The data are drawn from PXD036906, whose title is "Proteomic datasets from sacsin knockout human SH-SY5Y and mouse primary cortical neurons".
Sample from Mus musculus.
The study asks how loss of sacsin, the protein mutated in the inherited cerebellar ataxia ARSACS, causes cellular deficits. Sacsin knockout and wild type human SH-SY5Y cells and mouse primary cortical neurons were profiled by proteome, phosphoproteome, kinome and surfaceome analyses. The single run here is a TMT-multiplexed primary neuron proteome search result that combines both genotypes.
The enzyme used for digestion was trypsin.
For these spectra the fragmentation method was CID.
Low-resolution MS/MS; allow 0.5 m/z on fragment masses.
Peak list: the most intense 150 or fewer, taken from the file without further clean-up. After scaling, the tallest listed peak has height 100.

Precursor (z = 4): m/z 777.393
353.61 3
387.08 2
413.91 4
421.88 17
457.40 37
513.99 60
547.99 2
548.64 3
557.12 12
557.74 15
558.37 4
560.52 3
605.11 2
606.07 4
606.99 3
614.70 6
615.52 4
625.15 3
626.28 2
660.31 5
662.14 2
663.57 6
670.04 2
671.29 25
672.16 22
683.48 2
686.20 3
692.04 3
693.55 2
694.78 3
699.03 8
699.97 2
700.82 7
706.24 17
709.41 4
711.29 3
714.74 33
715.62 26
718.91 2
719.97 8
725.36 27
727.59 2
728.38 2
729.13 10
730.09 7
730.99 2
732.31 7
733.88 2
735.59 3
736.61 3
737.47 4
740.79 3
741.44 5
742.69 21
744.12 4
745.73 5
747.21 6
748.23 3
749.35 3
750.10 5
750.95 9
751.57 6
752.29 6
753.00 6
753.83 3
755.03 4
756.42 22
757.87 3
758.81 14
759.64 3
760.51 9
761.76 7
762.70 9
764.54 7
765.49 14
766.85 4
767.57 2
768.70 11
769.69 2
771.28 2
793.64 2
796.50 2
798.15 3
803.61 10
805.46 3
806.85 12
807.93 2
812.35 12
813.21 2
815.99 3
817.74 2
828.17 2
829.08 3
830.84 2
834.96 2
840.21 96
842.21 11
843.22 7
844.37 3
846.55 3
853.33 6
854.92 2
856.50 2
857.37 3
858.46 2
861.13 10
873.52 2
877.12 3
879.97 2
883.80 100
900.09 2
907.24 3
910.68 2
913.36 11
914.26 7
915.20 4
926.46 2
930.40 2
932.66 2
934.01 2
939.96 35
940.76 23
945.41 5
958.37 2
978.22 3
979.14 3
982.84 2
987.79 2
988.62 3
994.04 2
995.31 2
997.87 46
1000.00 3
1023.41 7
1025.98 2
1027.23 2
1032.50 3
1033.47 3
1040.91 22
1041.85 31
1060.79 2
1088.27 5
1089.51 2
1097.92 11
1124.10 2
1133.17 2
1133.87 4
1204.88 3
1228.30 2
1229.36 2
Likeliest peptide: [TMT6plex]-EVGDVIALSDISPSGAADHSQEPSPVGSR
Conf.: probable
Alternatives: -
Mods: a TMT 6/10/11-plex tag on the N-terminus; Elemental formula: C128[13C]4H213N36[15N]O49; Bonds covered: 7 of 28; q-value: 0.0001; Protein: Protein Aster-A (Gramd1a, Q8VEF1); Position in protein: 246-274; Species: Mus musculus
Fragment ions: b6++ 421.88; b7++ 457.40; b8++ 513.99; b14++ 806.85; y17++ 840.21; y18++ or y27+++ 883.80; b7+ 913.36; b7+ iso1 914.26; y19++ 939.96; y20++ 997.87; y21++ 1040.91; y22++ 1097.92